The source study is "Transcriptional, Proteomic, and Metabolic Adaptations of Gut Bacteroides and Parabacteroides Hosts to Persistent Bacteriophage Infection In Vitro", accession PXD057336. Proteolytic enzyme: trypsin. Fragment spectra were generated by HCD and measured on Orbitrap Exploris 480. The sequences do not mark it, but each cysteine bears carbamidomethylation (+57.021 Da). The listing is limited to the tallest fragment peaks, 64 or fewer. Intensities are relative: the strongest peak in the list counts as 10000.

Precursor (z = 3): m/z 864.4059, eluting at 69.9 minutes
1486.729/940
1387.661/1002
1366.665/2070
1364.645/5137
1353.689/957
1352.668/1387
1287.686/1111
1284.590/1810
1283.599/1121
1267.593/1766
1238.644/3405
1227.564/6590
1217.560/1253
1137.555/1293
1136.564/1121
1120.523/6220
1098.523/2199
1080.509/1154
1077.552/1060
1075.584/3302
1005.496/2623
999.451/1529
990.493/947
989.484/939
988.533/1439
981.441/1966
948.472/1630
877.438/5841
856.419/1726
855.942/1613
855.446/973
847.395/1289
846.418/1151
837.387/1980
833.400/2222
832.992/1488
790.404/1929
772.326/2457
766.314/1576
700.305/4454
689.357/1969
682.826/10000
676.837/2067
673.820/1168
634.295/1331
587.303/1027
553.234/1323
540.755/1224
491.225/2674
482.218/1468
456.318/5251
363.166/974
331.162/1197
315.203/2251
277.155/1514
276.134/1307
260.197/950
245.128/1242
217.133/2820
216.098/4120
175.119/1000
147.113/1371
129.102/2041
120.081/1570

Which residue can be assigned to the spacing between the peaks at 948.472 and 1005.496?
That is a gap of 57.024, so it matches glycine (G) (residue mass 57.021).

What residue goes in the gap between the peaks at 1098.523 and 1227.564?
The observed gap, 129.041, agrees with the residue mass of glutamate (E), 129.043.

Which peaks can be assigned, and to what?
ion	m/z
y1 +R	175.119
y7	689.357
y8 +T	790.404
y9 +S	877.438
y10 +A	948.472
y11 +G	1005.496
y12 +N[Deamidated]	1120.523
y13 +F	1267.593
y13^2	634.295
y14 +P	1364.645
y14^2	682.826
b5	553.234
b6 +F	700.305
b9 +PTT	999.451
b10 +V	1098.523
b11 +E	1227.564
y14-H2O^2	673.820
b9-H2O	981.441
b9-H2O^2	491.225
b10-H2O	1080.509
b10-H2O^2	540.755
int GAS	216.098
int FP-CO	217.133
int FP	245.128
immonium F	120.081

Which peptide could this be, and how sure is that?
AETHNFPTTVEPFN[Deamidated]GASTGTGGEIR (prob. 99%)